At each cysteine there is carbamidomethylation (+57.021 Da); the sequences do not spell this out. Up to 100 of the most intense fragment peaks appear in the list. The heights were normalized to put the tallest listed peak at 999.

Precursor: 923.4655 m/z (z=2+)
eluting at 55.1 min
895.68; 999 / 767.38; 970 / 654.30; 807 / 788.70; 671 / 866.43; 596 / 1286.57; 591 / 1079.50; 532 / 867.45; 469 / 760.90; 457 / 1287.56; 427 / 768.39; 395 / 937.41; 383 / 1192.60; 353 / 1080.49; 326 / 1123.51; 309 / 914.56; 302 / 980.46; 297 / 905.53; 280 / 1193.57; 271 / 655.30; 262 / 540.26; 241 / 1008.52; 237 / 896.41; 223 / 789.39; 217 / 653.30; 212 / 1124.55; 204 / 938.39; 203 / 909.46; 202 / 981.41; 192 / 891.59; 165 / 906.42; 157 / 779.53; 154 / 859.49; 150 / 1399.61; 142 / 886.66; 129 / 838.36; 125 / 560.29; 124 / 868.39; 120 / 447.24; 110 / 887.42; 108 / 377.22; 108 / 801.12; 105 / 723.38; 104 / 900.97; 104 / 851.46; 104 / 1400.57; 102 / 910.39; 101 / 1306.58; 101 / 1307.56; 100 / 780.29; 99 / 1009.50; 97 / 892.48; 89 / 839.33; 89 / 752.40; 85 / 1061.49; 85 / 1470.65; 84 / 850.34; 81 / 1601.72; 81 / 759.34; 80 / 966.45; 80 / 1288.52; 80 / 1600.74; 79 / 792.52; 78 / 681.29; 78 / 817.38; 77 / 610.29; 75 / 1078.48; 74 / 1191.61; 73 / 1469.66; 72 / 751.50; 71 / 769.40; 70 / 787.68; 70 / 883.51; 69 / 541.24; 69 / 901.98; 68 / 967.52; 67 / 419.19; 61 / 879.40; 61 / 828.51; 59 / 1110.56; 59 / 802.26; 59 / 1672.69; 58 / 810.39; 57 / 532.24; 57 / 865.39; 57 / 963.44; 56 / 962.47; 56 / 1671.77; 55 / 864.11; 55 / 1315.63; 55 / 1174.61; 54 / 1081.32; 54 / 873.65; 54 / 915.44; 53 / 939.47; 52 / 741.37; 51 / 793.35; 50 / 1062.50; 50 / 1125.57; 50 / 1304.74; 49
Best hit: LDAFIYDAAVLNYMAR (secure, 99%)
Modifications: none | Monoisotopic mass: 1844.9131 Da | Explained intensity: 57% | Bonds covered: 11 of 15 | Observed mass: 1844.916 Da
Peak annotations:
m/z 377.22: y_3
m/z 419.19: a_4
m/z 447.24: b_4
m/z 532.24: a_5
m/z 540.26: y_4
m/z 541.24: y_4 iso1
m/z 560.29: b_5
m/z 654.30: y_5
m/z 655.30: y_5 iso1
m/z 723.38: b_6
m/z 767.38: y_6
m/z 768.39: y_6 iso1
m/z 810.39: a_7
m/z 838.36: b_7
m/z 866.43: y_7
m/z 909.46: b_8
m/z 910.39: b_8 iso1
m/z 914.56: precursor-H2O^2
m/z 937.41: y_8
m/z 938.39: y_8 iso1
m/z 962.47: b_9-H2O
m/z 963.44: b_9-NH3
m/z 980.46: b_9
m/z 981.41: b_9 iso1
m/z 1008.52: y_9
m/z 1009.50: y_9 iso1
m/z 1061.49: b_10-H2O
m/z 1079.50: b_10
m/z 1080.49: b_10 iso1
m/z 1123.51: y_10
m/z 1124.55: y_10 iso1
m/z 1174.61: b_11-H2O
m/z 1192.60: b_11
m/z 1193.57: b_11 iso1
m/z 1286.57: y_11
m/z 1287.56: y_11 iso1
m/z 1306.58: b_12
m/z 1307.56: b_12 iso1
m/z 1399.61: y_12
m/z 1400.57: y_12 iso1
m/z 1469.66: b_13
m/z 1671.77: b_15
m/z 1672.69: b_15 iso1

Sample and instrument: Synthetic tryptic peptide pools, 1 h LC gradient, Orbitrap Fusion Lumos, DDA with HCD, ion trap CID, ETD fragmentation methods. Sample details: run type: standard; material: synthetic tryptic peptide pool. Fragment ions were generated by CID. Fragments were measured at unit resolution, so match them within 0.5 m/z. The peptides are synthetic standards.